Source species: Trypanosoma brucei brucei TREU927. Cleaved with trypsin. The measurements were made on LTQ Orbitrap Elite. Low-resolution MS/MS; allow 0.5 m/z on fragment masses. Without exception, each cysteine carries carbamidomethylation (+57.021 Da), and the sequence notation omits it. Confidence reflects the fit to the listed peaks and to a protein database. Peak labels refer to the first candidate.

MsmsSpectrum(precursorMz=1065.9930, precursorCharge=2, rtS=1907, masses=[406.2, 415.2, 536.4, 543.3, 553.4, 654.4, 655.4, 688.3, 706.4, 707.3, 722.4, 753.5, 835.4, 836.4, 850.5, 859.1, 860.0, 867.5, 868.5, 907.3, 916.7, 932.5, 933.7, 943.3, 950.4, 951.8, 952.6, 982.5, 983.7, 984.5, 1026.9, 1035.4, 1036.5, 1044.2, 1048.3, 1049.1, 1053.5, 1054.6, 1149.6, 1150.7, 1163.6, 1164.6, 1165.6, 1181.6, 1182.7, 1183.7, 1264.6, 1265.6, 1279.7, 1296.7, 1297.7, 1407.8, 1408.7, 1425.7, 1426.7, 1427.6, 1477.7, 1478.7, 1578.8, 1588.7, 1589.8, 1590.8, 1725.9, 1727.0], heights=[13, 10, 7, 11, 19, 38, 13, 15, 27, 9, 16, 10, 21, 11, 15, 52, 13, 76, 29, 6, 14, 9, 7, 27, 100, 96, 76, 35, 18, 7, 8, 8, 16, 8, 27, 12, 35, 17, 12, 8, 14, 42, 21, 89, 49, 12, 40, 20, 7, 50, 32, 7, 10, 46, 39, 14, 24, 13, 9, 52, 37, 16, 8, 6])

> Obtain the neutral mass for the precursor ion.
Neutral mass = 2 × (m/z − 1.00728) = 2129.971 Da.

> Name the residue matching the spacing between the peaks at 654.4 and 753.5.
The observed gap, 99.1, agrees with the residue mass of valine (V), 99.1.

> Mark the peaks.
y4	406.2
y5	553.4
y6	654.4
y7	753.5
y8	867.5
y9	982.5
y10	1053.5
y11	1181.6
y12	1296.7
y13	1425.7
y14	1588.7
y15++	859.1
y16++	916.7
b4	415.2
b5	543.3
b6	706.4
b7	835.4
b8	950.4
b10	1149.6
b11	1264.6
b13	1477.7
b14	1578.8
b15	1725.9
y5-NH3	536.4
y8-NH3	850.5
y10-NH3	1036.5
y11-H2O	1163.6
y11-NH3	1164.6
y12-NH3	1279.7
y13-H2O	1407.8
y13-NH3	1408.7
b6-H2O	688.3
b8-H2O	932.5
y6 13C	655.4
b6 13C	707.3
b7 13C	836.4
y8 13C	868.5
y9 13C	983.7
y10 13C	1054.6
b10 13C	1150.7
y11-NH3 13C	1165.6
y11 13C	1182.7
b11 13C	1265.6
y12 13C	1297.7
y13 13C	1426.7
b13 13C	1478.7
y14 13C	1589.8
b15 13C	1727.0

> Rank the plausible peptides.
LDADKYEDQADNVTFGTTK
Confidence: 99%
Runners-up: -